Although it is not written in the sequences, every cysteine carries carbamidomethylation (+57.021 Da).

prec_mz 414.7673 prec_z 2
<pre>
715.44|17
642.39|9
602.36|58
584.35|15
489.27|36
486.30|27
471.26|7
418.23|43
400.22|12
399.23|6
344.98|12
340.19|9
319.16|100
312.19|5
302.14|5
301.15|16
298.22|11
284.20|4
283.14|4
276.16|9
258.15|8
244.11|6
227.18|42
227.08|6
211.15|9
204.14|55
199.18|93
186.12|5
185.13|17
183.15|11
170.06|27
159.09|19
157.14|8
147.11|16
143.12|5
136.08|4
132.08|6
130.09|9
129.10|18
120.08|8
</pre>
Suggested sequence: ILLAVN(deam)GK, probability 0.99
Chemical formula: C38H69N9O11
Share of listed intensity explained: 74%
Backbone bonds with an ion: 7 of 7
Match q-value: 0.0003
Taxon: Homo sapiens
Measured neutral mass: 827.520 Da
Residues the ladder does not order: none
Fragment ions:
mz,ion
129.10,y1-H2O
130.09,y1-NH3
147.11,y1
157.14,LA-CO internal
185.13,LA internal
186.12,y2-H2O
199.18,a2
204.14,y2
227.18,b2
284.20,LAV internal
298.22,LLA internal
301.15,y3-H2O
302.14,y3-NH3
319.16,y3
399.23,LAVN(deam) internal
400.22,y4-H2O
418.23,y4
489.27,y5
602.36,y6
715.44,y7

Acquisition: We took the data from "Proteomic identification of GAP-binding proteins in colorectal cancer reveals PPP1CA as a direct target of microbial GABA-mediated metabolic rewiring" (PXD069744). Sample from Homo sapiens. The sample: strain: RKO; material: cell lysate; health: colorectal cancer; treatment: vehicle (DMSO). Proteins were digested with trypsin. MS/MS on Orbitrap Fusion Lumos, fragmentation by HCD.